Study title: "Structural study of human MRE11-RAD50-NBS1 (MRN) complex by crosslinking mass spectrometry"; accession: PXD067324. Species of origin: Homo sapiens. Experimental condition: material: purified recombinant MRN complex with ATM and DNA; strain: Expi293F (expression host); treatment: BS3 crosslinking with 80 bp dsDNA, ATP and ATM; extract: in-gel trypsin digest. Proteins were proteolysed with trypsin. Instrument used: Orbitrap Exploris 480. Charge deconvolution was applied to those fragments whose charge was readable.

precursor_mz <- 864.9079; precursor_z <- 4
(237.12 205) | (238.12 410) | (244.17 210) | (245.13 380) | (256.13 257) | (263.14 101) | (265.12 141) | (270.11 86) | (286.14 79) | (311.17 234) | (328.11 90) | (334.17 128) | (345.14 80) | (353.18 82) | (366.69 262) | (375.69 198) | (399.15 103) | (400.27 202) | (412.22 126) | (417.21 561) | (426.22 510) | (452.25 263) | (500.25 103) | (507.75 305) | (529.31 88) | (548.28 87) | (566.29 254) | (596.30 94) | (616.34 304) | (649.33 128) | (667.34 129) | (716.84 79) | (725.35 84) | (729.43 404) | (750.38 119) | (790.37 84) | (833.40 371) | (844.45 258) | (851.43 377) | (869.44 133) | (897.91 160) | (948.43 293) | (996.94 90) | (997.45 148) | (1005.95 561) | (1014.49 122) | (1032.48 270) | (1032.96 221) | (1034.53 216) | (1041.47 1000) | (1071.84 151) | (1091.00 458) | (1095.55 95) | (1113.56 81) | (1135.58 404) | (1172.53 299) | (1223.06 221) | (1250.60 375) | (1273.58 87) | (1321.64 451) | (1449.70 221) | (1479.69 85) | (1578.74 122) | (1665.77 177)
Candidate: LMPSAPVNTTTYVADTESEQADTW[Trp->Kynurenin]DLSERPK
Posterior probability: 0.90
Other candidates: none
Modified residues: oxidation to kynurenine on W24; Elemental formula: C147H230N38O56S; Calculated mass: 3455.6039 Da; Explained intensity: 73%; Species: Homo sapiens
Peak annotations:
(237.12 205) internal TY-CO | (238.12 410) internal PSA-H2O | (244.17 210) y2 | (245.13 380) b2 | (256.13 257) internal PSA | (263.14 101) internal YV | (265.12 141) internal TY | (270.11 86) unknown | (286.14 79) internal VAD | (311.17 234) internal PVN | (328.11 90) unknown | (334.17 128) internal YVA | (345.14 80) internal SEQ | (353.18 82) internal PSAP | (366.69 262) unknown | (375.69 198) unknown | (399.15 103) unknown | (400.27 202) y3 | (412.22 126) internal PVNT | (417.21 561) unknown | (426.22 510) unknown | (452.25 263) internal PSAPV | (500.25 103) b5 | (507.75 305) unknown | (529.31 88) y4 | (548.28 87) unknown | (566.29 254) internal PSAPVN | (596.30 94) unknown | (616.34 304) y5 | (649.33 128) unknown | (667.34 129) unknown | (716.84 79) y12-NH3^2+ | (725.35 84) y12^2+ | (729.43 404) y6 | (750.38 119) unknown | (790.37 84) unknown | (833.40 371) y14^2+ | (844.45 258) y7 | (851.43 377) unknown | (869.44 133) unknown | (897.91 160) y15^2+ | (948.43 293) y16^2+ | (996.94 90) y17-H2O^2+ | (997.45 148) y17-H2O^2+ 13C | (1005.95 561) y17^2+ | (1014.49 122) unknown | (1032.48 270) unknown | (1032.96 221) y18-NH3^2+ | (1034.53 216) y8 | (1041.47 1000) y18^2+ | (1071.84 151) unknown | (1091.00 458) y19^2+ | (1095.55 95) b11-H2O | (1113.56 81) b11 | (1135.58 404) y9 | (1172.53 299) y20^2+ | (1223.06 221) y21^2+ | (1250.60 375) y10 | (1273.58 87) y22^2+ | (1321.64 451) y11 | (1449.70 221) y12 | (1479.69 85) unknown | (1578.74 122) y13 | (1665.77 177) y14